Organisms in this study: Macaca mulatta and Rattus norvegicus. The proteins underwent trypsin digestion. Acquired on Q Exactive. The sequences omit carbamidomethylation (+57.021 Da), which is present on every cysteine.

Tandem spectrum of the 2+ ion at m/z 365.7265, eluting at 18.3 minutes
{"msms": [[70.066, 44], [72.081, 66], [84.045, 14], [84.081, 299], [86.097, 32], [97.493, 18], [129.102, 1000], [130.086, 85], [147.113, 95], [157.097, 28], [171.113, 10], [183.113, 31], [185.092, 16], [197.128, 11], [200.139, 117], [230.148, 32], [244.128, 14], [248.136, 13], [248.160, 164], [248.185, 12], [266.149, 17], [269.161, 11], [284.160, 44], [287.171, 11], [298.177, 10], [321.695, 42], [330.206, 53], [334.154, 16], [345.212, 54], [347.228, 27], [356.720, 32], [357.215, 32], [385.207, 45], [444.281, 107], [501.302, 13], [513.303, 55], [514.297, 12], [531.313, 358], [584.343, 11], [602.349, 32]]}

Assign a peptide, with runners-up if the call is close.
AKSPVTK [90%]

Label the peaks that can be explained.
129.102,y1-H2O
531.313,y5
84.081,imm(K-NH3)
248.160,y2
200.139,b2
444.281,y4
147.113,y1
130.086,y1-NH3
72.081,imm(V)
513.303,y5-H2O
330.206,y6++
385.207,internal-SPVT
284.160,b6-NH3++
70.066,imm(P)
321.695,y6-NH3++
230.148,y2-H2O
357.215,parent-NH3++
356.720,parent-H2O++
183.113,b2-NH3
157.097,internal-SP-CO
347.228,y3
185.092,internal-SP
269.161,b3-H2O
287.171,b3
584.343,b6
197.128,internal-PV
298.177,internal-PVT

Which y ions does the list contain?
y1, y2, y3, y4, y5 and y6.

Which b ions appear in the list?
b2, b3 and b6.

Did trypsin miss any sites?
Missed after K2; count 1.